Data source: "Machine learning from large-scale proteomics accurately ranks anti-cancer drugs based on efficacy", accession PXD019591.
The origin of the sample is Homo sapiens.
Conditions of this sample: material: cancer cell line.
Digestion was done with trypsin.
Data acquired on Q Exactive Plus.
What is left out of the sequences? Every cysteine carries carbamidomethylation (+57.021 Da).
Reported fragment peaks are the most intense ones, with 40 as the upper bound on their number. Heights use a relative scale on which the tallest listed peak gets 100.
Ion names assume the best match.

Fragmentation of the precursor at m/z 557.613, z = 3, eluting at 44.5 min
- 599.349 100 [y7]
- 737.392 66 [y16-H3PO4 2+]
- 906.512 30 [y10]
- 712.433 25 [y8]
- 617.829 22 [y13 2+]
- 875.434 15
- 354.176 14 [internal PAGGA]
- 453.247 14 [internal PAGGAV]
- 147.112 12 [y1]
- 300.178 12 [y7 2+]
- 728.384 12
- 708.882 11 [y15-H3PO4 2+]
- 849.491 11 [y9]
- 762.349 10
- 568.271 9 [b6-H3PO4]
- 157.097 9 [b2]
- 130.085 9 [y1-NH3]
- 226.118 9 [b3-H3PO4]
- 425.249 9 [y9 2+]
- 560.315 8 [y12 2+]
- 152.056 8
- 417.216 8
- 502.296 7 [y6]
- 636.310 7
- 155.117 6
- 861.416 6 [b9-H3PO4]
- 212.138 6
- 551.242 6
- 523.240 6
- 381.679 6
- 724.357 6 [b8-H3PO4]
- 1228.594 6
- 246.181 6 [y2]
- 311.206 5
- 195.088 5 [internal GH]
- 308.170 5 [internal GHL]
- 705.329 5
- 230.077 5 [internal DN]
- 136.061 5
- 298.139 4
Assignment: VGS(+79.97)LDNVGHLPAGGAVK
P(correct): 0.99
PTMs: phosphorylation on S3
Intensity explained: 78%
Backbone bonds with an ion: 10 of 16
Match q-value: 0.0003
Protein: Microtubule-associated protein 4 (MAP4, P27816)
Neutral mass: 1669.817 Da